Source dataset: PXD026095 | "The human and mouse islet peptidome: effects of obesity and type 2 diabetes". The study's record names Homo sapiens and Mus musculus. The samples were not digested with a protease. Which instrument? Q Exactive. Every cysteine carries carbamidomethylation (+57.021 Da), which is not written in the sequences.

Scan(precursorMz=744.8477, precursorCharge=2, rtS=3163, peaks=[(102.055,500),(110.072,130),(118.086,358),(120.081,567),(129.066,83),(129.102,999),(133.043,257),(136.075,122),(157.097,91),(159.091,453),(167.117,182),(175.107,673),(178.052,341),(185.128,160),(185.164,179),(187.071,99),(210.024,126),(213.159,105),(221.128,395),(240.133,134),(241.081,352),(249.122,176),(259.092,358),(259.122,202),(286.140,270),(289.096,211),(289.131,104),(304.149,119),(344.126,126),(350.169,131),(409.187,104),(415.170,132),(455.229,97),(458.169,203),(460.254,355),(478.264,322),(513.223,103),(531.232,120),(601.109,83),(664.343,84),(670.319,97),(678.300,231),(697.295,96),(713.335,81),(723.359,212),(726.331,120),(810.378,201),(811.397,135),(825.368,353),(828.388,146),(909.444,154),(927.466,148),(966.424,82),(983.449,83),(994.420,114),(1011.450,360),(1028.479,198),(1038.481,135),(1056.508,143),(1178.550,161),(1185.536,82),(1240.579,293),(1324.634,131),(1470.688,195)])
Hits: {"LVGGPMDASVEEEGV": 0.99}
Error: -0.4 ppm | Intensity explained: 26% | Backbone bonds with an ion: 8 of 14 | From protein: Cystatin-C (CST3, P01034) | Position in protein: 35-49 | Organism: Homo sapiens | Residues whose order the peaks leave open: L1-V2, G3-D7, A8-S9
Annotated peaks:
y(1) 118.09
y(2) 175.11
y(3) 304.15
b(2) 213.16
b(7) 670.32
b(9) 828.39
b(10) 927.47
b(11) 1056.51
b(12) 1185.54
y(2)-18 157.10
y(3)-18 286.14
b(9)-18 810.38
b(10)-18 909.44
b(11)-18 1038.48
a(2) 185.16
int PMD 344.13
immonium E 102.06